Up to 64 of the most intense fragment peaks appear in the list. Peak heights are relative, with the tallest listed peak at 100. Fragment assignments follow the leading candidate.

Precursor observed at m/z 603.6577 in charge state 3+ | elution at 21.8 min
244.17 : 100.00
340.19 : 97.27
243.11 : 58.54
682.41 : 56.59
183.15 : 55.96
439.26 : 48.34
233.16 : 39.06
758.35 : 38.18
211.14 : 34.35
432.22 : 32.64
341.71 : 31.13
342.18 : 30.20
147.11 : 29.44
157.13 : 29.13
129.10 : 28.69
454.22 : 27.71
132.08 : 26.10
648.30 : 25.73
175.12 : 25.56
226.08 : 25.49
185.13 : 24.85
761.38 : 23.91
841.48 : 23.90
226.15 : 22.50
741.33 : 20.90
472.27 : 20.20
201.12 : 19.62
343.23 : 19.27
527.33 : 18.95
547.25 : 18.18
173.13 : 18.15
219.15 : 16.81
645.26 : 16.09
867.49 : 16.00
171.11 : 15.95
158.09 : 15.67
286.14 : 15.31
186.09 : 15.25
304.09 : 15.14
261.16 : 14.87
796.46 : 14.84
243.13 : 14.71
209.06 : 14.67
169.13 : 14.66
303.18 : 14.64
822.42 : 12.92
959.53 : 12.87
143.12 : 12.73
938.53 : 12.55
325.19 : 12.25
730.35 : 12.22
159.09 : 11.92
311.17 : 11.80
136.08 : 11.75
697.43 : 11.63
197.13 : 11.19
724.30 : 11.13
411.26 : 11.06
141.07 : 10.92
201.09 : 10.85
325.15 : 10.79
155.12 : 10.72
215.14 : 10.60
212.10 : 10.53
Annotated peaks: 147.11 (y1 +K); 244.17 (y2 +P); 343.23 (y3 +V); 472.27 (y4 +E); 682.41 (y6 +PI); 341.71 (y6 2+); 796.46 (y7 +N); 867.49 (y8 +A); 938.53 (y9 +A); 243.11 (b2 +NQ); 342.18 (b3 +V); 645.26 (b6 +MDG); 758.35 (b7 +L); 129.10 (y1-H2O); 226.15 (y2-H2O); 226.08 (b2-NH3); 325.15 (b3-NH3); 741.33 (b7-NH3); 730.35 (a7); 286.14 (int(DGL)); 304.09 (int(MDG)); 325.19 (int(NPI)); 340.19 (int(PIE)); 439.26 (int(PIEV))
What it could be:
1) NQVMDGLLAANPIEVPK: 99%
Modified residues: none; Elemental formula: C79H133N21O25S; Theoretical neutral mass: 1807.9502 Da; Precursor mass error: +0.6 ppm; Share of listed intensity explained: 50%; Cleavages seen: 12 of 16; Measured neutral mass: 1807.951 Da

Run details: The digest was prepared with trypsin. Data were collected with HCD fragmentation on Q Exactive.